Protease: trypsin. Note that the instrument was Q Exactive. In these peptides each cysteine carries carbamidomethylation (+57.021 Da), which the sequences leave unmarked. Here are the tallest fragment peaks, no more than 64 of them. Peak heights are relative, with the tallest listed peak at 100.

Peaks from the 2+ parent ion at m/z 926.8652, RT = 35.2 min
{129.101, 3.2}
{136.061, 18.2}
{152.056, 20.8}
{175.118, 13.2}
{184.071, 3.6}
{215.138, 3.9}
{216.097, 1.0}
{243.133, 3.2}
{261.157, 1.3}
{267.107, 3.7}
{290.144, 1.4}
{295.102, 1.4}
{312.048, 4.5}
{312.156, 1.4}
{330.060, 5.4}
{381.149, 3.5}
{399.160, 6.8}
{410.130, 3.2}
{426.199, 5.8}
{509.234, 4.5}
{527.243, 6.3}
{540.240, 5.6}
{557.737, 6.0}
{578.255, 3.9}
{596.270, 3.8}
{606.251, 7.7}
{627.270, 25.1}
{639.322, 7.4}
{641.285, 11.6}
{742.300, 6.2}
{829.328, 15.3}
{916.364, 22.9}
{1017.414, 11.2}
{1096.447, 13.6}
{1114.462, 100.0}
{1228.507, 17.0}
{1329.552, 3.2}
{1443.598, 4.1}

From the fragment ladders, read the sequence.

A precursor at m/z 926.8652 with charge 2+ means a neutral mass of 1851.716 Da.

y ladder from the C-terminus, baseline water + proton = 19.018:
y1 175.118: +156.100 = R
y2 290.144: +115.026 = D
y4 540.240: +250.096 = a mass that would fit S + Y
y5 627.270: +87.030 = S
y6 742.300: +115.030 = D
y7 829.328: +87.028 = S
y8 916.364: +87.036 = S
y9 1017.414: +101.050 = T
y10 1114.462: +97.048 = P
y11 1228.507: +114.045 = N
y12 1329.552: +101.045 = T
y(n) 1443.598: +114.046 = a gap consistent with N, or G + G
Gap between the last y ion and the whole peptide (MH+): 409.13 = an unresolved gap

b ladder, starting at 1.007 for a proton, read from the N-terminus:
b2 243.133: +242.126 = a mass that would fit E + L/I, or K + N
b3 410.130: +166.997 = S(+79.97)

Reading, N- to C-terminus: [242.126 Da]S[Phospho][114.046 Da]TNPTSSDS[250.096 Da]DR (unresolved stretches are given as masses).

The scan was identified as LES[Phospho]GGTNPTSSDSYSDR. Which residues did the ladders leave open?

LE accounts for the 242.126 gap (calc. 242.127).
GG accounts for the 114.046 gap (calc. 114.043).
YS accounts for the 250.096 gap (calc. 250.095).
Total: 1851.716 Da calculated, 1851.716 Da from the precursor.

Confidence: 99%
Peak annotations:
mz,ion
175.118,y1
215.138,a2
216.097,int. TN
243.133,b2
290.144,y2
312.156,b3-H3PO4
410.130,b3
426.199,b5-H3PO4
527.243,b6-H3PO4
540.240,y4
557.737,y10²⁺
606.251,y11-NH3²⁺
627.270,y5
641.285,b7-H3PO4
742.300,y6
829.328,y7
916.364,y8
1017.414,y9
1096.447,y10-H2O
1114.462,y10
1228.507,y11
1329.552,y12
1443.598,y14